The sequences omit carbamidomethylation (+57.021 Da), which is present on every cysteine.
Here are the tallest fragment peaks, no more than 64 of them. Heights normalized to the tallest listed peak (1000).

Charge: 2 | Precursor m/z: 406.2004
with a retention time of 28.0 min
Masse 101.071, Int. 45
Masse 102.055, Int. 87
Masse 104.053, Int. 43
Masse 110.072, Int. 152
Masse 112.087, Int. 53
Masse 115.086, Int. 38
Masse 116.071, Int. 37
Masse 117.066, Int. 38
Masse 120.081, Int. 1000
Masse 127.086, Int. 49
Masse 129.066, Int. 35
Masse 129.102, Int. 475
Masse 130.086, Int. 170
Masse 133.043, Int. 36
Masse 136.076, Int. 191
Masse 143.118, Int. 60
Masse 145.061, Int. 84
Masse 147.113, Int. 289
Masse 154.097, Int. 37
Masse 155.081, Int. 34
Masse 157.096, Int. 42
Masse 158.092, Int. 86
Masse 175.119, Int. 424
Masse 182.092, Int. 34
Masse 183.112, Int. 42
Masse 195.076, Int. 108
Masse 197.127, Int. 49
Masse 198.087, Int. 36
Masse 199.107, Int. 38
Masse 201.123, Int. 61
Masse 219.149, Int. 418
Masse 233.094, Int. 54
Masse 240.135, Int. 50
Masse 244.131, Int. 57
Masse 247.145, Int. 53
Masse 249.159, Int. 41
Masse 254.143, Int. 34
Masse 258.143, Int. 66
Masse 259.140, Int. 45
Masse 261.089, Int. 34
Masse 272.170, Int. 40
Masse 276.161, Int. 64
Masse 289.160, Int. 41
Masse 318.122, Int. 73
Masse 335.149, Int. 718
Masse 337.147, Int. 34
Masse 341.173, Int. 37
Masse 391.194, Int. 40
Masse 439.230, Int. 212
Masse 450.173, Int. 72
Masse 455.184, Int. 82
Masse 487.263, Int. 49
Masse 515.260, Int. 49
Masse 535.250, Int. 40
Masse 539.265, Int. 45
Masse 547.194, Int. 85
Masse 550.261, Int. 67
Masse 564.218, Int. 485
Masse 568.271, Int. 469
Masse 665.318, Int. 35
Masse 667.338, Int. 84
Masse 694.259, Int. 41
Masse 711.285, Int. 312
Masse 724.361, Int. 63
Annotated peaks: y1 +R = 175.12 | y3 +YT = 439.23 | y4 +E = 568.27 | y5 +V = 667.34 | y6 +G = 724.36 | b2 +SG = 145.06 | b3 +V = 244.13 | y1-NH3 = 158.09 | y2-NH3 = 259.14 | y4-H2O = 550.26 | a2 = 117.07 | imm E = 102.06 | imm R-NH3 = 112.09 | imm Y = 136.08
Top candidate: SGVEYTR, 99%
Modified residues: none
Formula: C34H54N10O13
Theoretical neutral mass: 810.3872 Da
Matched intensity: 25%
Bond coverage: 5 of 6
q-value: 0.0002
Observed mass: 810.386 Da

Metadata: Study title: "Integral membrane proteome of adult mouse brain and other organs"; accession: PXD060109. The sample derives from Mus musculus. Sample conditions: genotype: wild type; material: lung; extract: integral membrane fraction (carbonate-extracted); time: adult. The proteins were cleaved with trypsin.